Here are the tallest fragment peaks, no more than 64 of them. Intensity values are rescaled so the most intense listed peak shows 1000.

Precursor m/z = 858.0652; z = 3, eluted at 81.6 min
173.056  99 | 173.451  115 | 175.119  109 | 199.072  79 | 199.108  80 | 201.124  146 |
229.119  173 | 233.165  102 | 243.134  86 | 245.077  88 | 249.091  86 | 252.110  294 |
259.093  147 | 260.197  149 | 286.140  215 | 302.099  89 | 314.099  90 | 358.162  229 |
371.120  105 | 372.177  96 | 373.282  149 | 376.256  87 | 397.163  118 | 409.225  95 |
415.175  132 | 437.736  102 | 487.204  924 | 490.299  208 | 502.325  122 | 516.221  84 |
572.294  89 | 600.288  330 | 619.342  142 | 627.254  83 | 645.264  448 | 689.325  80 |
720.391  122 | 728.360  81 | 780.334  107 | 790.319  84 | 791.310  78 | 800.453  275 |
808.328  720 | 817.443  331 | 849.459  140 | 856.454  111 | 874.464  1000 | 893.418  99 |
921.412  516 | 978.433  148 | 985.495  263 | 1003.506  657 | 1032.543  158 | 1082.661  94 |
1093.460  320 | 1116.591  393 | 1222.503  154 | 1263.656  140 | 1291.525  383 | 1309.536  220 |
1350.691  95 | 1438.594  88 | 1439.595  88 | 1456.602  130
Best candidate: HNYTEYLGDESFLEGPTENTKK (99%)
Mods: none; Calculated monoisotopic mass: 2571.1765 Da; Mass error: -1.1 ppm; Matched intensity: 68%; Bond coverage: 18 of 21; Protein match: Formate acetyltransferase (pflB, D5RDZ7); Species: Fusobacterium nucleatum; Neutral mass: 2571.174 Da; Order not shown by the fragments: H1-N2, T20-K22
Ions assigned: {"376.256": "y3+", "490.299": "y4+", "619.342": "y5+", "720.391": "y6+", "817.443": "y7+", "409.225": "y7++", "874.464": "y8+", "437.736": "y8++", "1003.506": "y9+", "1116.591": "y10+", "1263.656": "y11+", "1350.691": "y12+", "252.110": "b2+", "415.175": "b3+", "516.221": "b4+", "645.264": "b5+", "808.328": "b6+", "921.412": "b7+", "978.433": "b8+", "1093.460": "b9+", "1222.503": "b10+", "1309.536": "b11+", "1456.602": "b12+", "856.454": "y8-H2O+", "985.495": "y9-H2O+", "397.163": "b3-H2O+", "627.254": "b5-H2O+", "790.319": "b6-H2O+", "1291.525": "b11-H2O+", "1438.594": "b12-H2O+", "780.334": "a6+", "893.418": "a7+", "173.056": "GD internal", "199.108": "PT internal", "243.134": "LE internal", "245.077": "DE internal", "286.140": "LGD internal", "302.099": "GDE internal", "1439.595": "b12-H2O+ isotope"}

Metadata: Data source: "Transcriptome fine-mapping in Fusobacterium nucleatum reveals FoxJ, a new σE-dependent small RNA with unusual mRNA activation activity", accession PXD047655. The sample is from Fusobacterium nucleatum subsp. nucleatum ATCC 23726. Recorded for this sample: strain: ATCC 23726; material: cells; genome: NZ_CP028109.1. For digestion, trypsin was used. Fragmentation: HCD; instrument: Orbitrap Fusion.